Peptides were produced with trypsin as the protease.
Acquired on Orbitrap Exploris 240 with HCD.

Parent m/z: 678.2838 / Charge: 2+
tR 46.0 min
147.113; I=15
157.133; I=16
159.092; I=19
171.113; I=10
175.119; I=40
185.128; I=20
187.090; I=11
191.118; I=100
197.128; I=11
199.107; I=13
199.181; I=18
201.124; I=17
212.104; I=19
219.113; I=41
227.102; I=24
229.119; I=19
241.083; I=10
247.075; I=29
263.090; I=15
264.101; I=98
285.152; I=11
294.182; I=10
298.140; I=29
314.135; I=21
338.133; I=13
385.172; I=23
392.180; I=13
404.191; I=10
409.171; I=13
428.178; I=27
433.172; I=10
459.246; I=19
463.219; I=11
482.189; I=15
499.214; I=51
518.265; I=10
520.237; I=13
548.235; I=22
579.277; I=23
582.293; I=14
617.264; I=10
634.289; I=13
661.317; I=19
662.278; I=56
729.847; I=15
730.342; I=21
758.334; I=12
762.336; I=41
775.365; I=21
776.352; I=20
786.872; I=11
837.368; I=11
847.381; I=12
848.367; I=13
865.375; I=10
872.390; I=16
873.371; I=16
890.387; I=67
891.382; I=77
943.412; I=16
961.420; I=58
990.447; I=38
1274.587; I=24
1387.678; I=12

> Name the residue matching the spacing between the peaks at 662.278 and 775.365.
Observed 113.087, residue mass 113.084, matched to leucine or isoleucine (L/I).

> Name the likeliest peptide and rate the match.
NPTDAYLDAMMN
Probability correct: 0.99

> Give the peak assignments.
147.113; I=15 [?]
157.133; I=16 [?]
159.092; I=19 [?]
171.113; I=10 [?]
175.119; I=40 [?]
185.128; I=20 [?]
187.090; I=11 [?]
191.118; I=100 [?]
197.128; I=11 [?]
199.107; I=13 [?]
199.181; I=18 [?]
201.124; I=17 [?]
212.104; I=19 [b2]
219.113; I=41 [?]
227.102; I=24 [?]
229.119; I=19 [?]
241.083; I=10 [?]
247.075; I=29 [y2-NH3]
263.090; I=15 [?]
264.101; I=98 [y2]
285.152; I=11 [a3]
294.182; I=10 [?]
298.140; I=29 [?]
314.135; I=21 [PTD internal]
338.133; I=13 [?]
385.172; I=23 [PTDA internal]
392.180; I=13 [YLD internal]
404.191; I=10 [?]
409.171; I=13 [?]
428.178; I=27 [b4]
433.172; I=10 [?]
459.246; I=19 [?]
463.219; I=11 [DAYL internal]
482.189; I=15 [b5-NH3]
499.214; I=51 [b5]
518.265; I=10 [?]
520.237; I=13 [?]
548.235; I=22 [PTDAY internal]
579.277; I=23 [?]
582.293; I=14 [?]
617.264; I=10 [?]
634.289; I=13 [?]
661.317; I=19 [PTDAYL internal]
662.278; I=56 [b6]
729.847; I=15 [?]
730.342; I=21 [?]
758.334; I=12 [b7-NH3]
762.336; I=41 [?]
775.365; I=21 [b7]
776.352; I=20 [?]
786.872; I=11 [?]
837.368; I=11 [?]
847.381; I=12 [?]
848.367; I=13 [?]
865.375; I=10 [?]
872.390; I=16 [?]
873.371; I=16 [b8-NH3]
890.387; I=67 [b8]
891.382; I=77 [?]
943.412; I=16 [b9-H2O]
961.420; I=58 [b9]
990.447; I=38 [?]
1274.587; I=24 [?]
1387.678; I=12 [?]

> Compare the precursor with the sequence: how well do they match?
The m/z calculates to 678.2839, so the error is -0.2 ppm.

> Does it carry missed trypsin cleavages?
Zero.

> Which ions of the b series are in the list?
b2, b4, b5, b6, b7, b8 and b9.